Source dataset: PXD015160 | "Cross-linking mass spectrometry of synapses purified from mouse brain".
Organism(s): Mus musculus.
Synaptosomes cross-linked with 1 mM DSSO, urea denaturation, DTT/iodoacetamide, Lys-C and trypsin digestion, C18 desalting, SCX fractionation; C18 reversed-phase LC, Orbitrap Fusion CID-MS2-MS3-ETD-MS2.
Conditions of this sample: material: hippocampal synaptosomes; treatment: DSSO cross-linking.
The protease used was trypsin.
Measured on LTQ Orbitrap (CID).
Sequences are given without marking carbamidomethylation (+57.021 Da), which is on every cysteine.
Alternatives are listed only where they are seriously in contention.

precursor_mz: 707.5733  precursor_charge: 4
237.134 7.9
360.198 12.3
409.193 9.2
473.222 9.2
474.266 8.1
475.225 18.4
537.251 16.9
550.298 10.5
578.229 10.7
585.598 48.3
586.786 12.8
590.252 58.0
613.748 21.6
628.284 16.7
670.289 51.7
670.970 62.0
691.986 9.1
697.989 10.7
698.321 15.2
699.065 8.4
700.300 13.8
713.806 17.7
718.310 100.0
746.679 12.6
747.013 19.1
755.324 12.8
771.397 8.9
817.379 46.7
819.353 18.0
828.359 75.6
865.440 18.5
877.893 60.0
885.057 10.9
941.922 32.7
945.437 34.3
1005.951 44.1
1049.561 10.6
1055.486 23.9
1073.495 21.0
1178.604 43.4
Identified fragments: 360.198: y3 +GQR | 475.225: y4 +D | 590.252: y5 +D | 718.310: y6 +Q | 817.379: y7 +V | 409.193: y7++ | 945.437: y8 +Q | 473.222: y8++ | 1073.495: y9 +Q | 537.251: y9++ | 586.786: y10++ +V | 578.229: b9++ | 613.748: b10++ +A | 670.289: b11++ +L | 713.806: b12++ +S | 828.359: b14++ +TQ | 877.893: b15++ +V | 585.598: b15+++ | 941.922: b16++ +Q | 628.284: b16+++ | 1005.951: b17++ +Q | 670.970: b17+++ | 1055.486: b18++ +V | 746.679: b19+++ +Q | 885.057: b23+++ | 700.300: y6-H2O | 755.324: b13-H2O++ | 819.353: b14-H2O++ | 747.013: b19+++ isotope
Peptide: HCAYEHDIQ(deam)ALSTQVQQVQDDGQR - 0.85 or anything else - 0.15
Molecular formula: C116H179N37O44S; Error: +0.5 ppm; Intensity explained: 85%; Backbone bonds with an ion: 13 of 23; Stretches of unproven order: H1-Q9, T13-Q14, G22-Q23